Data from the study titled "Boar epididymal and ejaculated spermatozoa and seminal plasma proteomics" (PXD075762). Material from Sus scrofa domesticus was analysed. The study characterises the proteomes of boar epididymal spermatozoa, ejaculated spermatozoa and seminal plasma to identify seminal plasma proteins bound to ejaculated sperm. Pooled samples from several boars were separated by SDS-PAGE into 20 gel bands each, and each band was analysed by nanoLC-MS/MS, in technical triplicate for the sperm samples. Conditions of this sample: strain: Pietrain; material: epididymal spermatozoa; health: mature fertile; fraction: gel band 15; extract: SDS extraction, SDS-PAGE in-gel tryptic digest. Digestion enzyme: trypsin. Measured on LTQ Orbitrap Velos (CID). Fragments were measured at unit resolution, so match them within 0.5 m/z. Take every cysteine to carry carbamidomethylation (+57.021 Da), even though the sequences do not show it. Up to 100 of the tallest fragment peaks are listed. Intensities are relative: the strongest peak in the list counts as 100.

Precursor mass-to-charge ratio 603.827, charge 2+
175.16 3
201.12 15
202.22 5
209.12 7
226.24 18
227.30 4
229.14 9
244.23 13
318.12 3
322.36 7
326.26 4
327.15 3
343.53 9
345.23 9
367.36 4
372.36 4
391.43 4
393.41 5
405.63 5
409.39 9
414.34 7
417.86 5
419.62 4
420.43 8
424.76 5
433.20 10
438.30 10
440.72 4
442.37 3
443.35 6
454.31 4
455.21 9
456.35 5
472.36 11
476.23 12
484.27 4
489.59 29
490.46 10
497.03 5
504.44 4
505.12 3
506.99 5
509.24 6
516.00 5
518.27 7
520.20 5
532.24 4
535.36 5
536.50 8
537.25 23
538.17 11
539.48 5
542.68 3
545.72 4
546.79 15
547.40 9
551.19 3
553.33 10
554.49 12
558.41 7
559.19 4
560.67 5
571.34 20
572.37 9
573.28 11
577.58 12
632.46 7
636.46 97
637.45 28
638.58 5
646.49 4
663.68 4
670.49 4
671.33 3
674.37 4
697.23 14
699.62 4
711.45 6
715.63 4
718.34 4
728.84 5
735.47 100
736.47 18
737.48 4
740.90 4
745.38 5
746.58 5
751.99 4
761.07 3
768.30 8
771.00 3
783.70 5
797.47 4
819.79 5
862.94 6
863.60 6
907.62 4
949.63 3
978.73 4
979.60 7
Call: DLDKVVQSFR (prob. 0.99)
Theoretical neutral mass: 1205.6404 Da
Matched intensity: 44%
Cleavages seen: 8 of 9
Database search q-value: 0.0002
Protein's organism: Sus scrofa
Observed mass: 1205.639 Da
Order not fixed by the main ion series: D1-L2
Fragment matches: y1 at 175.16 | a2 at 201.12 | b2 at 229.14 | y2 at 322.36 | b3-H2O at 326.26 | y3 at 409.39 | b4-H2O at 454.31 | b4-NH3 at 455.21 | b4 at 472.36 | y4 at 537.25 | y4 M+1 at 538.17 | b5-H2O at 553.33 | b5 at 571.34 | b5 M+1 at 572.37 | y5 at 636.46 | y5 M+1 at 637.45 | b6 at 670.49 | y6 at 735.47 | y6 M+1 at 736.47 | y7 at 863.60